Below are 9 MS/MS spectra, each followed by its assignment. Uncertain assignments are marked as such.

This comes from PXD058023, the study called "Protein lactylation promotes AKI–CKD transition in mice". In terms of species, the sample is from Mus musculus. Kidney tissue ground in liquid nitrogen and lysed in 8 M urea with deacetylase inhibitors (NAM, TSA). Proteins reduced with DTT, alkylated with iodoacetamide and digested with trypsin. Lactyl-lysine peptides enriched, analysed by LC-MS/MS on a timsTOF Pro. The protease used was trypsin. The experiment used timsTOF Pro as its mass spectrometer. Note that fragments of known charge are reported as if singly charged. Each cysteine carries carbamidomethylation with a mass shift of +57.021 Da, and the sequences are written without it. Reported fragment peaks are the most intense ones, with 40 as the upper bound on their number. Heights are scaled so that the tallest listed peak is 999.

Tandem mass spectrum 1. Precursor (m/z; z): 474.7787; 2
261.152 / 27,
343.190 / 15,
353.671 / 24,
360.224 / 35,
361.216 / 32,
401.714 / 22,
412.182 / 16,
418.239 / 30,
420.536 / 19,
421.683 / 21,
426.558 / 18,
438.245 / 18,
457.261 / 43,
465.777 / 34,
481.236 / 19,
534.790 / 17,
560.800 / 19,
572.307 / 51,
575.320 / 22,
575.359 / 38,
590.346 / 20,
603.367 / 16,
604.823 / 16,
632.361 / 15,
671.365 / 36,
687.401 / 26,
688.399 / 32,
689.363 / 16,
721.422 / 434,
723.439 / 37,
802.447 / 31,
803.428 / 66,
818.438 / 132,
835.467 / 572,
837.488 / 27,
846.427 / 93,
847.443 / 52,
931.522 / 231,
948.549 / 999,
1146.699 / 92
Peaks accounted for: y2 at 261.152 | y3 at 360.224 | y5 at 721.422 | y5^2 at 361.216 | y6 at 835.467 | y6^2 at 418.239 | b5 at 688.399 | b6 at 802.447 | y6-NH3 at 818.438 | b4-NH3 at 572.307 | b5-NH3 at 671.365 | precursor-H2O^2 at 465.777 | precursor at 948.549 | internal NFK[hydroxyisobutyryl]V at 575.320
Proposed peptide: INFK[hydroxyisobutyryl]VNK (fairly confident)
Share of listed intensity explained: 71%
Source protein: Rho GDP-dissociation inhibitor 2 (Arhgdib, Q61599)

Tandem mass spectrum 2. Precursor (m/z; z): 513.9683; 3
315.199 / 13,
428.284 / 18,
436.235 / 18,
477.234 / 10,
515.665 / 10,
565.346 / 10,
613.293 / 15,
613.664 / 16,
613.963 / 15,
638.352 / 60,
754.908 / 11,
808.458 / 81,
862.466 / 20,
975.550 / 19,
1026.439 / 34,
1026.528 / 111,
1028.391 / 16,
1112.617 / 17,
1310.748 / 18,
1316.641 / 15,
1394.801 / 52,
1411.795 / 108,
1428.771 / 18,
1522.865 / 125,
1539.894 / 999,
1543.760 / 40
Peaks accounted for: y3 at 315.199 | y4 at 428.284 | y5 at 565.346 | y11 at 1310.748 | y12 at 1411.795 | b7 at 862.466 | b8 at 975.550 | b9 at 1112.617 | precursor at 1539.894
Proposed peptide: KTEAK[hydroxyisobutyryl]AFLHIPAK (leaning); alternatively K[hydroxyisobutyryl]TEAKAFLHIPAK (doubtful)
Localization is not certain.

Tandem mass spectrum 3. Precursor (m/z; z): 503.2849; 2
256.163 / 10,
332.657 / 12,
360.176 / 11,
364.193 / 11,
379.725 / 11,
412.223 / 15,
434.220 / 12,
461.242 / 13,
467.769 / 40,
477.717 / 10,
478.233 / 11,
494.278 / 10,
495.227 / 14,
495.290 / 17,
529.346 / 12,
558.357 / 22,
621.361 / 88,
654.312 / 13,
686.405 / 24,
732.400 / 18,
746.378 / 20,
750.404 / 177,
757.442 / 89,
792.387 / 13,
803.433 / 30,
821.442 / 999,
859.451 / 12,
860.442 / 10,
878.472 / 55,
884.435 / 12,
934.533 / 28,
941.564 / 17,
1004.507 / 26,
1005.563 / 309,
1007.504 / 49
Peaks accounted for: y4 at 621.361 | y5 at 750.404 | y6 at 821.442 | y7 at 934.533 | y7^2 at 467.769 | b3 at 256.163 | b6 at 746.378 | b7 at 859.451 | y5-CH4SO at 686.405 | y5-H2O at 732.400 | y6-CH4SO at 757.442 | y6-H2O at 803.433 | precursor-H2O^2 at 494.278 | precursor at 1005.563
Proposed peptide: ALAEK[hydroxyisobutyryl]M[Oxidation]LK (fairly confident)
Share of listed intensity explained: 84%
Source protein: Plectin (Plec, Q9QXS1)

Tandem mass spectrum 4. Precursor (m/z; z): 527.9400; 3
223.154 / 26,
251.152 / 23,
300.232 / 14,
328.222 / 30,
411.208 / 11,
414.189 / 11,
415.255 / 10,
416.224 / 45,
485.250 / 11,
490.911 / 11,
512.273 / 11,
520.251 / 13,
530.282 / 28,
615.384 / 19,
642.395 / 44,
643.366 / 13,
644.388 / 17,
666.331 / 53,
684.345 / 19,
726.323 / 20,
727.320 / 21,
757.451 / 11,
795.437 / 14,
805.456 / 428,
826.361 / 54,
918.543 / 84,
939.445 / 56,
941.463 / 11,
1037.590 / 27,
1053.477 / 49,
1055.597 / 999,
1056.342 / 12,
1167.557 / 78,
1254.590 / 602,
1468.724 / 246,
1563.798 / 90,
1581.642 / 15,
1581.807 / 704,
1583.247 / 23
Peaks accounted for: y5 at 666.331 | y6 at 826.361 | y7 at 939.445 | y9 at 1167.557 | y10 at 1254.590 | y11 at 1468.724 | b2 at 328.222 | b3 at 415.255 | b5 at 643.366 | precursor at 1581.807 | internal K[hydroxyisobutyryl]SLD at 530.282
Proposed peptide: LK[hydroxyisobutyryl]SLDICHPQER (fairly confident)
Share of listed intensity explained: 47%

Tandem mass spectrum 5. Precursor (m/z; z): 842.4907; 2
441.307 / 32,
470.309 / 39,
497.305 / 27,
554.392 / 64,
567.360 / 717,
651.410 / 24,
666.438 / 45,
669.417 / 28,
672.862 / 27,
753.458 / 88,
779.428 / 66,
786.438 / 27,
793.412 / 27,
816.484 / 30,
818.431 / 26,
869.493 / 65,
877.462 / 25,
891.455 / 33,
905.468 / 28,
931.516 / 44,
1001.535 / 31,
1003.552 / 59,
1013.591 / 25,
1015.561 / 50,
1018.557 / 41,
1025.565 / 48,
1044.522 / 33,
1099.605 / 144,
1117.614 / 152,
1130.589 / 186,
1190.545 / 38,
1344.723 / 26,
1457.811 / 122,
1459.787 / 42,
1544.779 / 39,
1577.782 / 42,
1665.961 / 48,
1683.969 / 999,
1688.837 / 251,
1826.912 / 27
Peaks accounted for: y4 at 470.309 | y5 at 567.360 | y6 at 666.438 | y7 at 753.458 | y9 at 1015.561 | y10 at 1130.589 | y11 at 1344.723 | y11^2 at 672.862 | y12 at 1457.811 | b4 at 554.392 | b5 at 669.417 | b6 at 816.484 | b7 at 931.516 | b8 at 1018.557 | b9 at 1117.614 | b5-H2O at 651.410 | b8-NH3 at 1001.535 | b9-H2O at 1099.605 | precursor at 1683.969 | internal LLK[hydroxyisobutyryl] at 441.307
Proposed peptide: LLLK[hydroxyisobutyryl]DFDSVPPVVR (fairly confident)
Share of listed intensity explained: 75%
Source protein: Complement C3 (C3, P01027)

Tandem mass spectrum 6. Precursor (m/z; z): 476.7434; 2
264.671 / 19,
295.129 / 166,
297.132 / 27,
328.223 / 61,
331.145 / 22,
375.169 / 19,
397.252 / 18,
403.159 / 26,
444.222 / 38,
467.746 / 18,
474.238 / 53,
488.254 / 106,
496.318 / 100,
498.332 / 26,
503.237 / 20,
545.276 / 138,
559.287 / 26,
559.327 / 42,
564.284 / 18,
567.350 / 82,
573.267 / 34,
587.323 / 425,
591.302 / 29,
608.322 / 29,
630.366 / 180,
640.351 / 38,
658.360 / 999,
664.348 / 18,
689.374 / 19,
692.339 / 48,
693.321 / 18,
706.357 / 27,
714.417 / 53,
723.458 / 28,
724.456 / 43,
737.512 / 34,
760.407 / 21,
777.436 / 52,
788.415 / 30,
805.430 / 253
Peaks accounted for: y2 at 295.129 | b2 at 328.223 | b3 at 488.254 | b4 at 587.323 | b5 at 658.360 | b6 at 805.430 | b5-H2O at 640.351 | a4 at 559.327 | a5 at 630.366 | a6 at 777.436 | internal CVA at 331.145 | internal K[hydroxyisobutyryl]C at 375.169 | internal K[hydroxyisobutyryl]CV at 474.238 | internal K[hydroxyisobutyryl]CVA at 545.276
Proposed peptide: IK[hydroxyisobutyryl]CVAFE (leaning)

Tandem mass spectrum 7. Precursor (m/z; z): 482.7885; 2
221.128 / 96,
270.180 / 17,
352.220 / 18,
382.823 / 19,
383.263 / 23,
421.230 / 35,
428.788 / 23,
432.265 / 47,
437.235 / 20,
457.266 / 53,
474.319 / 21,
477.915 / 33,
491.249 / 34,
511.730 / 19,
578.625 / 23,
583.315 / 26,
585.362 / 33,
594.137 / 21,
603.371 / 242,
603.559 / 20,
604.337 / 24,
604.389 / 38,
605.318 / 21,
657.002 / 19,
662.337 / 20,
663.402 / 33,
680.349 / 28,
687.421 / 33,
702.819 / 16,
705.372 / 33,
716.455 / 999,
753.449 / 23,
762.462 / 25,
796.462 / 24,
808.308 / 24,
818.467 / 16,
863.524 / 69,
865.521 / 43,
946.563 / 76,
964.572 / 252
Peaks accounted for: y4 at 603.371 | y5 at 716.455 | y6 at 863.524 | y6^2 at 432.265 | b4 at 491.249 | b6 at 818.467 | y4-H2O at 585.362 | a2 at 221.128 | precursor at 964.572 | internal LEK[hydroxyisobutyryl] at 457.266 | internal FLEK[hydroxyisobutyryl] at 604.337
Proposed peptide: TFLEK[hydroxyisobutyryl]LK (fairly confident)
Share of listed intensity explained: 71%

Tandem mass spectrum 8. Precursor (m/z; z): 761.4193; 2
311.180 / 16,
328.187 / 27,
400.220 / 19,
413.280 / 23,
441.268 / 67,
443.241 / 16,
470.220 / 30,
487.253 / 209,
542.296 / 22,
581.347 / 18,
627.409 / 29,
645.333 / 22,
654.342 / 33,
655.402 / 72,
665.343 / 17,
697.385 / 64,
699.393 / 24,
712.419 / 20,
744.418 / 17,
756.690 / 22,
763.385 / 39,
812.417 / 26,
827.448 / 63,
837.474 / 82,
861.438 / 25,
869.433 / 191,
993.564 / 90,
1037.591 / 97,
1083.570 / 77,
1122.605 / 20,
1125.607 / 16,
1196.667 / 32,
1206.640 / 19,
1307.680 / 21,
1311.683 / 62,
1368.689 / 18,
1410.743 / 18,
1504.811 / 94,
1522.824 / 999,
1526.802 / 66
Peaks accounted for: y6 at 837.474 | y8 at 993.564 | y9 at 1122.605 | y11 at 1307.680 | y11^2 at 654.342 | b4 at 400.220 | b12^2 at 645.333
Proposed peptide: LTNAEGVEFKLSK[hydroxyisobutyryl] (doubtful); alternatively LTNAEGVEFK[hydroxyisobutyryl]LSK (doubtful)
Localization is not certain.

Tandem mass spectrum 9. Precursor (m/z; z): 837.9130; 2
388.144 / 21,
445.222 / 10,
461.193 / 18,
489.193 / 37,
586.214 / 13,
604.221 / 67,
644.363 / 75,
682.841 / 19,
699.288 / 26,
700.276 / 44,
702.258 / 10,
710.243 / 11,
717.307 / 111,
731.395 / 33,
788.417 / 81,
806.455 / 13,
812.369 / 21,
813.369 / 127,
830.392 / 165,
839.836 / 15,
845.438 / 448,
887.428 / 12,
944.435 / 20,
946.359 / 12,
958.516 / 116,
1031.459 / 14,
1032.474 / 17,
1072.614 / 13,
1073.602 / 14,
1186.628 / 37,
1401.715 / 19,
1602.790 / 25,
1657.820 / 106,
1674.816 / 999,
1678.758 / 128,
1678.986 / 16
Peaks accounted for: y5 at 644.363 | y6 at 731.395 | y7 at 788.417 | y8 at 845.438 | y9 at 958.516 | y11 at 1186.628 | y13 at 1401.715 | b4 at 388.144 | b5 at 489.193 | b6 at 604.221 | b7 at 717.307 | b8 at 830.392 | b10 at 944.435 | b11 at 1031.459 | b6-H2O at 586.214 | b7-H2O at 699.288 | b7-NH3 at 700.276 | b8-H2O at 812.369 | b8-NH3 at 813.369 | precursor at 1674.816
Proposed peptide: SDANTDLIGGSPK[hydroxyisobutyryl]GEK (fairly confident)
Share of listed intensity explained: 85%
Source protein: Monocarboxylate transporter 1 (Slc16a1, P53986)